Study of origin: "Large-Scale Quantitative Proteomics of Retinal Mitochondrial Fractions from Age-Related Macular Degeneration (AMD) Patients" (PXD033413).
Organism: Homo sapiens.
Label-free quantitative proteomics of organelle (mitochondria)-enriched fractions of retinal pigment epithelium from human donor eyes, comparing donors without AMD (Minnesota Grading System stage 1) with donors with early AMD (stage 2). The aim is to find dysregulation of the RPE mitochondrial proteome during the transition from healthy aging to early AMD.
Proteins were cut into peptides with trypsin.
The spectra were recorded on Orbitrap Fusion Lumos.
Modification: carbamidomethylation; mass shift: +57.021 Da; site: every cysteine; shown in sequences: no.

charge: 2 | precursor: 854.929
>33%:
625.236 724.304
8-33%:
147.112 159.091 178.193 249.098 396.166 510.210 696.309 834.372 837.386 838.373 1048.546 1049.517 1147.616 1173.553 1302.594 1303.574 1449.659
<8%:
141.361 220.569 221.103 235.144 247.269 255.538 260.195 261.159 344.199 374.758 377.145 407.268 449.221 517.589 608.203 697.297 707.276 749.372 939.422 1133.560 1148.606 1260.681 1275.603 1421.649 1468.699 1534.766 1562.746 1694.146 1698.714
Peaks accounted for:
- 1302.594: b_12
- 147.112: y_1
- 1449.659: b_13
- 834.372: b_8
- 1173.553: b_11
- 260.195: y_2
- 1562.746: b_14
- 407.268: y_3
Match: GSRPYESGPLEEFLK
Match confidence: probable
Close rivals: nothing close
Mods: none
Formula: C77H117N19O25
Source protein: 85/88 kDa calcium-independent phospholipase A2 (PLA2G6, O60733)
Residues: 551-565
Taxon: Homo sapiens
Observed mass: 1707.843 Da
Residues the ladder does not order: G1-G8, P9-E11